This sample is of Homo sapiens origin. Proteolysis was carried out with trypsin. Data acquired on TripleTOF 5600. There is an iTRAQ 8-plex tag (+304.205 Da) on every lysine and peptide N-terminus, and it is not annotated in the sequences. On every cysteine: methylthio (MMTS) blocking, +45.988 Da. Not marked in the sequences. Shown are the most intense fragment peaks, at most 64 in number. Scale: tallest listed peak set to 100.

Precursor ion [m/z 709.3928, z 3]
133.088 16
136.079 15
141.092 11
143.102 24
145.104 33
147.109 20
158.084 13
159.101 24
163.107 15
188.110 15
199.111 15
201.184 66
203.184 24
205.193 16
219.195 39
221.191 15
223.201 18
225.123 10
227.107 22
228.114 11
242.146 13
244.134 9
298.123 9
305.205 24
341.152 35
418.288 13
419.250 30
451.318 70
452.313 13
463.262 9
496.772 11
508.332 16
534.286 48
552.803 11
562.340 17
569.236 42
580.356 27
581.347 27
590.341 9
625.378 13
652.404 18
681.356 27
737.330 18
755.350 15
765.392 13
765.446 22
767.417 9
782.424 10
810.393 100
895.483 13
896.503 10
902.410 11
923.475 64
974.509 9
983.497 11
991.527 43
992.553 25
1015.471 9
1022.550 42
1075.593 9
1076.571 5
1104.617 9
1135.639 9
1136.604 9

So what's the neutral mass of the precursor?
Subtract 1.00728 from the m/z and multiply the result by 3: 2125.157 Da.

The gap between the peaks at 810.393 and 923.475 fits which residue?
Taking the difference yields 113.082, in agreement with leucine or isoleucine (L/I), residue mass 113.084.

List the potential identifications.
NDFEIVLPENAEK (confident)

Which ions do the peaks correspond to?
419.250 = b1 | 451.318 = y1 | 534.286 = b2 | 552.803 = y7(2+) | 562.340 = y2-H2O | 580.356 = y2 | 681.356 = b3 | 765.446 = y4 | 810.393 = b4 | 895.483 = a5 | 923.475 = b5 | 974.509 = y6-NH3 | 991.527 = y6 | 1022.550 = b6 | 1104.617 = y7 | 1135.639 = b7

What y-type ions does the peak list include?
y1, y2, y4, y6 and y7.